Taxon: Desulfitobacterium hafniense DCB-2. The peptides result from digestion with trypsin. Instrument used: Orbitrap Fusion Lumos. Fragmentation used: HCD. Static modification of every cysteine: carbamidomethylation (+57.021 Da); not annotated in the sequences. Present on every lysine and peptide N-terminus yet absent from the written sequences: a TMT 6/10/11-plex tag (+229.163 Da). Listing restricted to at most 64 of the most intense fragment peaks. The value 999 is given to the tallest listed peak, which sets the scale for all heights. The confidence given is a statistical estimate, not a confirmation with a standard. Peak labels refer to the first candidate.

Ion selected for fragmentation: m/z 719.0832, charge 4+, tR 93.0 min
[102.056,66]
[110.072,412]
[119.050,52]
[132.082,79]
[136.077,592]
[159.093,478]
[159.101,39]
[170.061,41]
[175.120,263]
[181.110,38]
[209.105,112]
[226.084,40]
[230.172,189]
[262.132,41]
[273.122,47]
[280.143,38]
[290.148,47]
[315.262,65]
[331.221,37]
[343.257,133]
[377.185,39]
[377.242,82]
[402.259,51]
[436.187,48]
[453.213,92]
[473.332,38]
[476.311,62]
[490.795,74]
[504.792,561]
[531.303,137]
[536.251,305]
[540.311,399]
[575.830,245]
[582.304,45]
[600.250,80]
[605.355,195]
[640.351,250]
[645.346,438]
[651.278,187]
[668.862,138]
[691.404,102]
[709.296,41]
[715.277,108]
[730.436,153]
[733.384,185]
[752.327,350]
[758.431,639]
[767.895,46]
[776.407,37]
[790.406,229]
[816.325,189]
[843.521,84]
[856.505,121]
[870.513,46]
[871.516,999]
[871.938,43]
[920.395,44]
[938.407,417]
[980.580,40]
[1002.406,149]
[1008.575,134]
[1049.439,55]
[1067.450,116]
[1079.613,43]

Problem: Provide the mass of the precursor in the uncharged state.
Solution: (m/z − 1.00728) × 4 = 2872.304 Da.

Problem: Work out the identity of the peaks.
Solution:
y1 +R 175.120
y2 +D 290.148
y3 +Y 453.213
y4 +M(+15.99) 600.250
y5 +D 715.277
y6 +T 816.325
y7 +W 1002.406
b1 +T 331.221
b2 +A 402.259
b3 +E 531.303
b4 +N 645.346
b5 +L 758.431
b6 +L 871.516
b7 +H 1008.575
b7++ 504.792
b8 +A 1079.613
b8++ 540.311
b9++ +A 575.830
b10++ +E 640.351
b11++ +G 668.862
b12++ +E 733.384
b13++ +N 790.406
b14++ +Y 871.938
y2-NH3 273.122
y3-NH3 436.187
y4-CH4SO 536.251
y5-CH4SO 651.278
y6-CH4SO 752.327
y7-CH4SO 938.407
y8-CH4SO 1067.450
y17-H2O++ 1049.439
a5 730.436
a6 843.521
a7 980.580
internal-HA-CO 181.110
internal-HA 209.105
internal-HAA 280.143
immonium E 102.056
immonium H 110.072
immonium Y 136.077
immonium W 159.093
intact tag 230.172

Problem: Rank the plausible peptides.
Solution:
1. TAENLLHAAEGENYEWTDM(+15.99)YDR (0.99)

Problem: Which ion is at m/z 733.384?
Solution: The ion b12++ accounts for m/z 733.384: the first 12 residues (TAENLLHAAEGE), charge 2+.

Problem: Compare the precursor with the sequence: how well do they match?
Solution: Compared with the calculated m/z (719.0776), the error amounts to +7.8 ppm.

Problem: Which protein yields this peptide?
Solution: Rubrerythrin (Dhaf_2235, B8FSQ7), residues 284 to 305.

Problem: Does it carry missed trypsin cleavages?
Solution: Zero missed sites.